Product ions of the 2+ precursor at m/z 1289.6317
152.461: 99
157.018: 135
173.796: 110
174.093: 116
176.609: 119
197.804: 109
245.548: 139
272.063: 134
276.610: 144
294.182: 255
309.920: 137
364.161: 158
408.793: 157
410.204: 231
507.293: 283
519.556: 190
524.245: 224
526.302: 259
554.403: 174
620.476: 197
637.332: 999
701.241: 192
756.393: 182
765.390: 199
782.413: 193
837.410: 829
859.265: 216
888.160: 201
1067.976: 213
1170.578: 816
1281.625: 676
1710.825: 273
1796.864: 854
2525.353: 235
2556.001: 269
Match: QALNNLQSTFSGFGYINSENVFK
Probability correct: 0.60
Other possibilities: another sequence or form - 0.40
Assignments: 294.182 (y(2)), 410.204 (b(4)-NH3), 507.293 (y(4)), 524.245 (b(5)-NH3), 637.332 (b(6)-NH3), 765.390 (b(7)-NH3), 782.413 (b(7)), 837.410 (y(7)), 1170.578 (y(10)), 1796.864 (y(16))

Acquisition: The sample was sourced from Mus musculus. Sample conditions: material: RNA pull-down eluate from differentiated neuronal cell lysate; extract: desthiobiotinylated RNA affinity purification. Digest: trypsin. Instrument = Q Exactive HF. Note that fragments of known charge are reported as if singly charged.